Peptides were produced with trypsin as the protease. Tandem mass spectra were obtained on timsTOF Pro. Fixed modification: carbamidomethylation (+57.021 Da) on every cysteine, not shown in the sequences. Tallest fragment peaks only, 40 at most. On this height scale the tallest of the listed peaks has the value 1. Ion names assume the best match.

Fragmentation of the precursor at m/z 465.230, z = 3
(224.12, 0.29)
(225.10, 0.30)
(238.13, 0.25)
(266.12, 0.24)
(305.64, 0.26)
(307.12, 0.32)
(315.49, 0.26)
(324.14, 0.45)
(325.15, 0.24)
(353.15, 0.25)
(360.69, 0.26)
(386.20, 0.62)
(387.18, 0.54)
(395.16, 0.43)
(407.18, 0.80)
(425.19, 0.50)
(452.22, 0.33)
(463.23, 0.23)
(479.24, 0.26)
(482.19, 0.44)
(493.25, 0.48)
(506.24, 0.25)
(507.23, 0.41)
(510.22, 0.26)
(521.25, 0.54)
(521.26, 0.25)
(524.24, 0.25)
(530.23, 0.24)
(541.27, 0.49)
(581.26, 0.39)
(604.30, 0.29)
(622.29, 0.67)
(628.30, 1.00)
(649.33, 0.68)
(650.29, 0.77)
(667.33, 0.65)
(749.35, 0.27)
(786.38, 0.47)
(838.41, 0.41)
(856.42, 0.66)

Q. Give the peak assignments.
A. 628.30 y_5, 407.18 b_3-18, 856.42 y_7, 667.33 b_5, 386.20 y_3-18, 387.18 y_3-17, 425.19 b_3, 541.27 y_4, 324.14 b_2, 395.16 int(HQE), 838.41 y_7-18, 452.22 int(VSHQ), 225.10 int(SH), 604.30 y_10^2+, 305.64 y_5-18^2+, 524.24 y_4-17, 325.15 b_5-18^2+, 266.12 int(HQ)

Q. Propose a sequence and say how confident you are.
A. WHTLEVSHQEK 0.99

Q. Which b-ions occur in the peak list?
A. b2, b3 and b5.